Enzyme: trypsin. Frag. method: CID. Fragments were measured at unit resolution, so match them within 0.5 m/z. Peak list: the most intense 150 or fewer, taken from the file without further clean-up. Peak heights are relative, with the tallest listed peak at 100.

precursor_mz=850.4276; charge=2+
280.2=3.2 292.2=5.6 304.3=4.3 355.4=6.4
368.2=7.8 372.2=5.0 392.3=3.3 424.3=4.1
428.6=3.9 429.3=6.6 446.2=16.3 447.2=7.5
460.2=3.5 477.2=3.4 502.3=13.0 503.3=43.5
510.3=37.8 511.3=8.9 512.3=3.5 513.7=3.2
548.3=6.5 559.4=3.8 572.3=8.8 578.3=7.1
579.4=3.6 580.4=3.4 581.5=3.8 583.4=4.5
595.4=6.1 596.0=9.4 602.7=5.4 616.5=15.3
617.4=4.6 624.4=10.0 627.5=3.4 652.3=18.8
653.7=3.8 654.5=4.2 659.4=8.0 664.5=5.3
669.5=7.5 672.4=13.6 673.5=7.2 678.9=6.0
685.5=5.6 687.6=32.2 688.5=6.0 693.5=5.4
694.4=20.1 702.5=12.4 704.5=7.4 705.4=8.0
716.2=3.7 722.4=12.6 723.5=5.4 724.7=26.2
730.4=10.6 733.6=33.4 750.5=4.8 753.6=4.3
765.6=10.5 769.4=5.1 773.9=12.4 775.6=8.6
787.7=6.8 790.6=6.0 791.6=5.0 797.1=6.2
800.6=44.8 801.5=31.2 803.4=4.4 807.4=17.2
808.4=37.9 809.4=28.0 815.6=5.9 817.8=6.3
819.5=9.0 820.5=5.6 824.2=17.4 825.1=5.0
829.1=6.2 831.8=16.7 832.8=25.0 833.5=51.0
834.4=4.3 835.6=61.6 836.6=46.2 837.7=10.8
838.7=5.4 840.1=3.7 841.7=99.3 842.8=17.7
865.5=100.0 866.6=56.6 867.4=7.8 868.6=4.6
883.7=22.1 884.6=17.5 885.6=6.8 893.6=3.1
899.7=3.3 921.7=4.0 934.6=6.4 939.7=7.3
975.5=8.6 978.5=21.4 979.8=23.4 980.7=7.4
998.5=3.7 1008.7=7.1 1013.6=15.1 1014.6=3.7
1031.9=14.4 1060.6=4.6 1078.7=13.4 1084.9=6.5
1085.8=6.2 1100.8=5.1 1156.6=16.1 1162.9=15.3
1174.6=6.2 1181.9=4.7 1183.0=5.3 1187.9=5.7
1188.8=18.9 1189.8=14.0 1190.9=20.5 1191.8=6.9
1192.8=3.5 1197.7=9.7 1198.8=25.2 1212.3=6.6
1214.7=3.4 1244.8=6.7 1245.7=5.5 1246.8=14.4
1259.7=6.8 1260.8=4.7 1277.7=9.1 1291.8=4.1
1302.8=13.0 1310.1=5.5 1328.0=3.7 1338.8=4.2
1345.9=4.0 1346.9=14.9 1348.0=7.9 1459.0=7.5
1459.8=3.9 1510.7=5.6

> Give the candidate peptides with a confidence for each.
{"AYYGGPLIGNALSTM(ox)R": "99%"}

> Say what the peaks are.
y4+: 510.3
y4+ M+1: 511.3
y13++: 652.3
y6+: 694.4
b7-H2O+: 704.5
b7+: 722.4
b7+ M+1: 723.5
y14++: 733.6
y7+: 808.4
b8+: 835.6
p-H2O++: 841.7
y8+: 865.5
y8+ M+1: 866.6
y9+: 978.5
b11-NH3+: 1060.6
y11+: 1188.8
y11+ M+1: 1189.8
b12+: 1190.9
b12+ M+1: 1191.8
b13-H2O+: 1259.7
b13+: 1277.7
y13+: 1302.8

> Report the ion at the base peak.
For m/z 865.5, the assignment is y8+: the last 8 residues (GNALSTMR), charge 1+.

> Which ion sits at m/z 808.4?
The peak at m/z 808.4 comes from y7+, that is, the last 7 residues (NALSTMR), charge 1+.

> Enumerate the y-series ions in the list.
y4, y6, y7, y8, y9, y11, y13 and y14.